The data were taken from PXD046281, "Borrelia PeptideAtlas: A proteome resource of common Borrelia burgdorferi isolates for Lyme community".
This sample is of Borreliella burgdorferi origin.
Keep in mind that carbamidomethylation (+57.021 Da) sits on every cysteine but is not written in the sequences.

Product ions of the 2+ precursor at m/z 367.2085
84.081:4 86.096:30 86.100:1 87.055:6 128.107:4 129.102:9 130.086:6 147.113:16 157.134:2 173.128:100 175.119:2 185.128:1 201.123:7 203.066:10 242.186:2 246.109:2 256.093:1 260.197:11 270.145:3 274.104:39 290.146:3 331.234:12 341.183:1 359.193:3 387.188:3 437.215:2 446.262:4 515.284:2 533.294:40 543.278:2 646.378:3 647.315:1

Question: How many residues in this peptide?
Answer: The peptide has 7 residues.

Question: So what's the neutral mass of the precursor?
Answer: The m/z less the proton mass (1.00728), all multiplied by 2, is 732.402 Da.

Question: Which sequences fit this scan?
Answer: SISN[+0.9840]ALK
Match probability: 0.99

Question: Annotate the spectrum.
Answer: 173.128: a2; 533.294: y5; 274.104: SN[+0.9840]A internal; 86.096: Imm-L/I; 147.113: y1; 331.234: y3; 260.197: y2; 203.066: SN[+0.9840] internal; 129.102: y1-H2O; 201.123: b2; 130.086: y1-NH3; 84.081: Imm-K-NH3; 446.262: y4; 387.188: ISN[+0.9840]A internal; 270.145: b3-H2O; 646.378: y6; 157.134: AL-CO internal; 242.186: y2-H2O; 515.284: y5-H2O; 185.128: AL internal; 256.093: SN[+0.9840]A-H2O internal

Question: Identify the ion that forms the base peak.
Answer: The signal at m/z 173.128 corresponds to a2, namely the first 2 residues (SI), charge 1+, minus CO.